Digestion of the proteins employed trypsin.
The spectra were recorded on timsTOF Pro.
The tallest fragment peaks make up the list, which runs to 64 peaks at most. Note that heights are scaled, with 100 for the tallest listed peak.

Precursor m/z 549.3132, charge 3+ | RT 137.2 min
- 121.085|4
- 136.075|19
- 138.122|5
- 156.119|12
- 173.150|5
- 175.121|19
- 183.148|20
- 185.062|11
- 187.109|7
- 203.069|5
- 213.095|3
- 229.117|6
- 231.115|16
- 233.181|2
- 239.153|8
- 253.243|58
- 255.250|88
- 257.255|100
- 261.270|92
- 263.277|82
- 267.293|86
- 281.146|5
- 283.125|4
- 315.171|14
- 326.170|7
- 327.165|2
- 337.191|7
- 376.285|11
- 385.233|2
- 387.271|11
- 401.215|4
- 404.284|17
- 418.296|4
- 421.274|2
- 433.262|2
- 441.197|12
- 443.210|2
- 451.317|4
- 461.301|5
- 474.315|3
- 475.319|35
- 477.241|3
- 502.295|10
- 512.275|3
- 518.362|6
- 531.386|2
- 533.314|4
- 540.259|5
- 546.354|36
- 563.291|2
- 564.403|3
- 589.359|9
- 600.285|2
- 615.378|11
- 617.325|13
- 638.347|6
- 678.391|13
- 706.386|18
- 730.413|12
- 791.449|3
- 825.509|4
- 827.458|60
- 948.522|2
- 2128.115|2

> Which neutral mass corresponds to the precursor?
1644.918 Da = 3 × (m/z − 1.00728).

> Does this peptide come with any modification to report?
Yes. The peptide carries the following: a TMTpro tag on the N-terminus and carbamidomethylation on C4.

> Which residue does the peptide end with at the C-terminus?
R, arginine.

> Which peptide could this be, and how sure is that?
(tmtpro)-VAAC(cam)LPIDDVLR (99%)

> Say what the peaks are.
y1 at 175.12, int. PID at 326.17, a1 at 376.29, y3 at 387.27, b1 at 404.28, int. PIDD at 441.20, int. IDDV at 443.21, b2 at 475.32, y4 at 502.30, a3 at 518.36, b3 at 546.35, y5 at 617.33, a4 at 678.39, b4 at 706.39, y6 at 730.41, y7 at 827.46